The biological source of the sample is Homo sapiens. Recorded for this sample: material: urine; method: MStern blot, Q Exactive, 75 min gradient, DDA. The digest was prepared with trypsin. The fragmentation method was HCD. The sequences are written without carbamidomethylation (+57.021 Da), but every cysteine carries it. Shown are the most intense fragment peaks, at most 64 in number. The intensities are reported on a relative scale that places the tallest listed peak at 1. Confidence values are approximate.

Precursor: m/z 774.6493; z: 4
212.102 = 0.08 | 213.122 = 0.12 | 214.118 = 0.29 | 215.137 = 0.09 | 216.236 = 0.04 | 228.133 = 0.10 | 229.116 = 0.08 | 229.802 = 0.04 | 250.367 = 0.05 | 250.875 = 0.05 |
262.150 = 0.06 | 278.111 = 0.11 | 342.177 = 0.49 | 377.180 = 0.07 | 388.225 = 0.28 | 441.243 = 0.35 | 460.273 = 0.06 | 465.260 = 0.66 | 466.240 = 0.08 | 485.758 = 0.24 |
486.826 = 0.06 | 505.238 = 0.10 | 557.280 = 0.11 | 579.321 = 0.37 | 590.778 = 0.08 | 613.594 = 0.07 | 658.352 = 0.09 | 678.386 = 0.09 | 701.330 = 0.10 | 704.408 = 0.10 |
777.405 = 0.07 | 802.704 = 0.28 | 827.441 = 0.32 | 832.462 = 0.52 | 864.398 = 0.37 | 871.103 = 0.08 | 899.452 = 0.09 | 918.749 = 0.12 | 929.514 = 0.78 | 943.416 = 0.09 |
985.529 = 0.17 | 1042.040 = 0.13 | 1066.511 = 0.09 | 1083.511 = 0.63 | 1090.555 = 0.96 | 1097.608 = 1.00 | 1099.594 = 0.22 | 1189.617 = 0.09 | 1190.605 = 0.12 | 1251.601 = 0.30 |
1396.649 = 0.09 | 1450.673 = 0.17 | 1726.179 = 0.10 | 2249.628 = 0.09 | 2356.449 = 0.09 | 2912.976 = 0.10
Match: NVQVYNPTPNSLDVRWDPAPGPVLQYR [0.99]
Chemical formula: C140H211N39O41
Mass error: +1.8 ppm
Organism: Homo sapiens
Order taken from the database: N1-V2, Y5-N6, P7-T8, N10-D13, V14-D17, P18-A19, Q25-R27
Ions assigned:
y3 466.240
y4 579.321
y5 678.386
y6^2+ 388.225
y7 832.462
y8 929.514
y8^2+ 465.260
y10 1097.608
y14^2+ 827.441
y18^2+ 1042.040
y19^2+ 1090.555
y21^2+ 1189.617
b2 214.118
b3 342.177
b4 441.243
b6-NH3 701.330
internal-NP 212.102
internal-VQ 228.133
internal-LD 229.116
internal-YN 278.111
internal-VYN 377.180
internal-QVYN 505.238
internal-DVRW 557.280